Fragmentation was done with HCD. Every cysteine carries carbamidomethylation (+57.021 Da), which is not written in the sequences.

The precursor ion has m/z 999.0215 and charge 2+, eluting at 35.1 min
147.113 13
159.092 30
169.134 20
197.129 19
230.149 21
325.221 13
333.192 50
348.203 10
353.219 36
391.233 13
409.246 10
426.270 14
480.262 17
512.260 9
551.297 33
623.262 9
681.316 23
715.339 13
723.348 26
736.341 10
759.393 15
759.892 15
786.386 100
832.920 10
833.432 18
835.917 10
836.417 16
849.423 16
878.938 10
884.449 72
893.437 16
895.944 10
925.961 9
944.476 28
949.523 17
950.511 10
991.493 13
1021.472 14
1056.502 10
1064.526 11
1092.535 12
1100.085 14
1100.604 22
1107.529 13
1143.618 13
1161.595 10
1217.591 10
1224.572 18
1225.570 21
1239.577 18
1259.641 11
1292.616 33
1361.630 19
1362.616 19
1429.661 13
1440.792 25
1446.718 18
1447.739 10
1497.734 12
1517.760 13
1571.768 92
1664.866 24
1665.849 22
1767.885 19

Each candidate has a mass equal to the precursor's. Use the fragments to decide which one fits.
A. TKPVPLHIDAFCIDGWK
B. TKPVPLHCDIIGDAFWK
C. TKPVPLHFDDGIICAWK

It's B: TKPVPLHCDIIGDAFWK. Tally of matched b and y ions: 15 for A, 25 for B and 15 for C.

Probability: 99%
Fragment matches:
| m/z | ion |
|---|---|
| 147.113 | y1 |
| 159.092 | imm W |
| 169.134 | internal-PV-CO |
| 197.129 | internal-PV |
| 230.149 | b2 |
| 325.221 | internal-KPV |
| 333.192 | y2 |
| 348.203 | internal-PLH |
| 409.246 | b4-NH3 |
| 426.270 | b4 |
| 480.262 | y3 |
| 551.297 | y4 |
| 623.262 | internal-PLHCD |
| 681.316 | y11++ |
| 723.348 | y6 |
| 736.341 | internal-PLHCDI |
| 759.393 | b14++ |
| 759.892 | b14++ M+1 |
| 786.386 | y13++ |
| 832.920 | b15++ |
| 835.917 | y14++ |
| 836.417 | y7 |
| 884.449 | y15++ |
| 925.961 | b16++ |
| 949.523 | y8 |
| 1064.526 | y9 |
| 1143.618 | b10-H2O |
| 1161.595 | b10 |
| 1224.572 | y10 |
| 1225.570 | y10 M+1 |
| 1361.630 | y11 |
| 1446.718 | b13 |
| 1517.760 | b14 |
| 1571.768 | y13 |
| 1664.866 | b15 |
| 1767.885 | y15 |